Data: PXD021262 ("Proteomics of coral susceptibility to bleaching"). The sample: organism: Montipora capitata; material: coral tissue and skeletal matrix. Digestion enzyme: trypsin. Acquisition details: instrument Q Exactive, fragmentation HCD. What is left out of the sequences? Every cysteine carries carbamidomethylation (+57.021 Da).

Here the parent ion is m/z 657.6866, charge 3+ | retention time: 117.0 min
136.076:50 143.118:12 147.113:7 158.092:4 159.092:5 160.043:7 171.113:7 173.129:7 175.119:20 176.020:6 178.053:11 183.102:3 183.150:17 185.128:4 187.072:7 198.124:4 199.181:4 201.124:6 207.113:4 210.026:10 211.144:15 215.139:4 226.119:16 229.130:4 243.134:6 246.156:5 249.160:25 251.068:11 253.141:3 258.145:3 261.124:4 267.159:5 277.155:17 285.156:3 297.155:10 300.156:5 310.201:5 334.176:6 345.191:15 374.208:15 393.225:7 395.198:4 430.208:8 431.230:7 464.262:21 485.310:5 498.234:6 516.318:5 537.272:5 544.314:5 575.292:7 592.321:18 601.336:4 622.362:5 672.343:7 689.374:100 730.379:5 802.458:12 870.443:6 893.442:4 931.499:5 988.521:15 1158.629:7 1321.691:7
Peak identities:
136.076 → immonium Y
143.118 → GL-CO internal
158.092 → y1-NH3
171.113 → GL internal
175.119 → y1
183.150 → PL-CO internal
187.072 → GE internal
198.124 → PQ-CO internal
211.144 → PL internal
215.139 → EL-CO internal
226.119 → PQ internal
229.130 → y2-NH3
243.134 → EL internal
246.156 → y2
249.160 → a2
261.124 → YP internal
277.155 → b2
297.155 → PQA internal
300.156 → LGE internal
334.176 → LYG internal
345.191 → y6²⁺
374.208 → LYP internal
393.225 → y3
431.230 → PLYG internal
464.262 → y4
537.272 → b4
544.314 → PLYGL internal
575.292 → y5-NH3
592.321 → y5
601.336 → PLYGLG internal
672.343 → y6-NH3
689.374 → y6
802.458 → y7
870.443 → b7
931.499 → y8
988.521 → y9
1158.629 → y11
1321.691 → y12
Shortlist:
1. YLYPLYGLGELPQAFAR | secure, 99%
Modified residues: none
Calculated monoisotopic mass: 1970.0302 Da
Error: +3.9 ppm
Bond coverage: 14 of 16
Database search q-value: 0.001
Precursor neutral mass: 1970.038 Da
Termini: one end was not made by the enzyme
Order not shown by the fragments: Y1-L2, Y3-P4